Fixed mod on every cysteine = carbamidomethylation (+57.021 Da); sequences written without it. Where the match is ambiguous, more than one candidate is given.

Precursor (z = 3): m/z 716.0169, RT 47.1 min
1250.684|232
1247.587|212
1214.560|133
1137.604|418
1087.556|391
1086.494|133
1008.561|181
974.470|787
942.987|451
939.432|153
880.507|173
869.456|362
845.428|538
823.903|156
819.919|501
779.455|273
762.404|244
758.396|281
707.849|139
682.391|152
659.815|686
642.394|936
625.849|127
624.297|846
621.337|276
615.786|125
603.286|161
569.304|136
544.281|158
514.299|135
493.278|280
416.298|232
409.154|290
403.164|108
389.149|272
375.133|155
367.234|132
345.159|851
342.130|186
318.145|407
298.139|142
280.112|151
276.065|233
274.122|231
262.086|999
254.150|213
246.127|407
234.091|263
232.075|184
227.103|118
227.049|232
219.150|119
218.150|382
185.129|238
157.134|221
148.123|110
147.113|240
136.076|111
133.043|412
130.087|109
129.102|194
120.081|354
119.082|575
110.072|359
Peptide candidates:
  TCFVDCLIEQTHPEIRK: 99%
Modified residues: only the fixed ones
Chemical formula: C92H148N26O29S2
Precursor error: -2.7 ppm
Cleavages seen: 13 of 16
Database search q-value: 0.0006
Protein match: 116 kDa U5 small nuclear ribonucleoprotein component (EFTUD2, Q15029)
Location: 143-159
Protein's organism: Homo sapiens
Observed mass: 2145.029 Da
Peak labels: 147.113 (y1); 416.298 (y3); 642.394 (y5); 779.455 (y6); 880.507 (y7); 1008.561 (y8); 1137.604 (y9); 569.304 (y9²⁺); 1250.684 (y10); 625.849 (y10²⁺); 682.391 (y11²⁺); 762.404 (y12²⁺); 819.919 (y13²⁺); 869.456 (y14²⁺); 942.987 (y15²⁺); 262.086 (b2); 409.154 (b3); 129.102 (y1-H2O); 130.087 (y1-NH3); 234.091 (a2); 375.133 (internal VDC); 389.149 (internal DCL); 110.072 (imm. H); 120.081 (imm. F); 133.043 (imm. C(cam))

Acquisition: Origin (species): Homo sapiens. Experimental condition: run type: fraction series; material: purified dynactin complex from brain; treatment: BS3 crosslinking; dose: 1.5 mM BS3; time: 2 hours crosslinking at 4 °C; extract: strong cation exchange crosslink enrichment; fraction: SCX fractions 20-21. Protein cleavage by trypsin. Instrument of acquisition: Orbitrap Fusion Lumos.